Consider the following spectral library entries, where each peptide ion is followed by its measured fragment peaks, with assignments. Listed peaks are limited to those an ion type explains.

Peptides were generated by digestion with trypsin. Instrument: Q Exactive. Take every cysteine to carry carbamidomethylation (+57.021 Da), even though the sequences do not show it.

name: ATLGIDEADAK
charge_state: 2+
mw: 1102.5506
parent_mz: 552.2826
mz_values: [155.0811, 171.1126, 173.0928, 201.1238, 218.1507, 245.0775, 268.1668, 272.1604, 333.1790, 648.2814, 818.3893, 931.4777]
intensity_values: [13, 11, 25, 7, 34, 12, 10, 8, 8, 52, 100, 28]
ann: ["b2-H2O", "internal LG", "b2", "y2-NH3", "y2", "internal DE", "b3-H2O", "internal TLG", "y3", "y6", "y8", "y9"]
Conf.: confident, 99%

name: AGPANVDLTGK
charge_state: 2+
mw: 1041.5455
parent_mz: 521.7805
mz_values: [155.0818, 159.0764, 169.0970, 186.1243, 198.1248, 201.1239, 204.1345, 214.1198, 226.1193, 229.1183, 269.1617, 283.1407, 297.1565, 305.1834, 329.1458, 382.2113, 394.1727, 418.2672, 457.7500, 513.2705, 533.2974, 632.3633, 746.4052, 817.4437, 914.4990]
intensity_values: [22, 6, 30, 25, 5, 23, 41, 7, 72, 6, 10, 18, 8, 67, 8, 6, 27, 34, 50, 6, 60, 36, 100, 89, 21]
ann: ["internal GP", "internal TG", "internal PA", "y2-H2O", "a3", "internal DL-CO", "y2", "internal NV", "b3", "internal DL", "a4", "internal PAN", "b4", "y3", "internal NVD", "internal PANV", "b5-NH3", "y4", "y9++", "precursor-NH3++", "y5", "y6", "y7", "y8", "y9"]
Conf.: confident, 99%

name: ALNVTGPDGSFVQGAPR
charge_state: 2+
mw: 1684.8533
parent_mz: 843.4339
mz_values: [120.0807, 185.1285, 272.1710, 299.1706, 398.2419, 528.2831, 918.4813, 1130.5563, 1187.5784, 1288.6305]
intensity_values: [11, 14, 18, 100, 16, 12, 17, 55, 87, 81]
ann: ["immonium F", "b2", "y2", "b3", "b4", "y5", "y9", "y11", "y12", "y13"]
Conf.: confident, 99%

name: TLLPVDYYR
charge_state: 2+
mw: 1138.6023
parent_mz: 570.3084
mz_values: [86.0970, 136.0755, 175.1189, 187.1438, 211.1448, 215.1388, 328.2218, 406.6993, 501.2434, 616.2694, 715.3365, 812.3929, 925.4760]
intensity_values: [96, 34, 17, 94, 5, 100, 4, 17, 14, 12, 14, 84, 20]
ann: ["immonium L/I", "immonium Y", "y1", "a2", "internal LP", "b2", "b3", "y6++", "y3", "y4", "y5", "y6", "y7"]
Conf.: confident, 99%

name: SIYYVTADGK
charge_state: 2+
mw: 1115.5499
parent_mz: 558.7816
mz_values: [155.0818, 159.0770, 173.0921, 173.1289, 183.1134, 186.1247, 187.0712, 187.1079, 201.1239, 204.1352, 237.1238, 263.1396, 288.1176, 299.1402, 319.1630, 327.1351, 346.1749, 364.1876, 390.1989, 473.2395, 491.2473, 590.3168, 753.3825, 916.4429]
intensity_values: [2, 3, 3, 100, 2, 3, 3, 3, 31, 18, 2, 3, 2, 27, 18, 13, 3, 14, 12, 3, 29, 30, 23, 33]
ann: ["internal TA-H2O", "internal AD-CO", "internal TA", "a2", "b2-H2O", "y2-H2O", "internal AD", "y2-NH3", "b2", "y2", "y5-H2O++", "internal YV", "internal TAD", "internal YY-CO", "y3", "internal YY", "b3-H2O", "b3", "y4", "y5-H2O", "y5", "y6", "y7", "y8"]
Conf.: confident, 99%